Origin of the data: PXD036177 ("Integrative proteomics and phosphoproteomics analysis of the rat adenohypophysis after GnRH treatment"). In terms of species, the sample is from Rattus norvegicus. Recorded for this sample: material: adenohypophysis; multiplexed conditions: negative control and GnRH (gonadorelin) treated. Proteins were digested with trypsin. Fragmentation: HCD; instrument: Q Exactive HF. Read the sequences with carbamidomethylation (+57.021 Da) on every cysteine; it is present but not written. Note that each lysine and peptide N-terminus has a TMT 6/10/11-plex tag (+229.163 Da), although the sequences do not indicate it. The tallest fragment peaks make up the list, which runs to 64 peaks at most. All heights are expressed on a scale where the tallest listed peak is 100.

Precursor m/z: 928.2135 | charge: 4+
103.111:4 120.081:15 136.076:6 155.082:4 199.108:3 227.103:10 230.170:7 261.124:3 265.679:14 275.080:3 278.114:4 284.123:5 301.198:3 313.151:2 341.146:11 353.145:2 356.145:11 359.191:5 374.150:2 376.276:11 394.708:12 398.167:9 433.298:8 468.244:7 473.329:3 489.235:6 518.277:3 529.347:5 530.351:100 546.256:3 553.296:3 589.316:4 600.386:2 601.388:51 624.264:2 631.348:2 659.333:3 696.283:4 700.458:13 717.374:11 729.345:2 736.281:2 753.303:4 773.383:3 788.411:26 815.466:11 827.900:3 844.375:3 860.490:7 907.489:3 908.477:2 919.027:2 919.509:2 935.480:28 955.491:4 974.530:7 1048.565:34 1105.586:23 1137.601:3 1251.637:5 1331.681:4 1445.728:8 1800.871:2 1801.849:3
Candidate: NSSAQAFLGPENPEEPYLDGINYNCVAPGK (confidence 0.99)
Elemental formula: C158[13C]8H251N39[15N]2O53S
Precursor mass error: +3.0 ppm
Explained intensity: 85%
Backbone bonds with an ion: 19 of 29
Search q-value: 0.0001
From protein: Structural maintenance of chromosomes protein 1A (Smc1a, Q9Z1M9)
Position in protein: 1091-1120
Protein's organism: Rattus norvegicus
Observed mass: 3708.825 Da
Residues the ladder does not order: N1-S3, P10-E11, P13-E15, P16-I21
Peak annotations: 376.276: y1 | 433.298: y2 | 530.351: y3 | 265.679: y3^2 | 601.388: y4 | 301.198: y4^2 | 700.458: y5 | 860.490: y6 | 974.530: y7 | 1137.601: y8 | 1251.637: y9 | 955.491: y15^2 | 518.277: b3 | 589.316: b4 | 717.374: b5 | 788.411: b6 | 935.480: b7 | 1048.565: b8 | 1105.586: b9 | 1331.681: b11 | 1445.728: b12 | 1800.871: b15 | 907.489: a7 | 155.082: int GP | 199.108: int PE-CO | 227.103: int PE | 261.124: int PY | 275.080: int NC | 278.114: int NY | 284.123: int GPE | 341.146: int PEN | 356.145: int PEE | 374.150: int NCV | 398.167: int GPEN | 489.235: int PYLD | 546.256: int PYLDG | 696.283: int PENPEE | 729.345: int PEEPYL | 120.081: immonium F | 136.076: immonium Y | 230.170: cleaved tag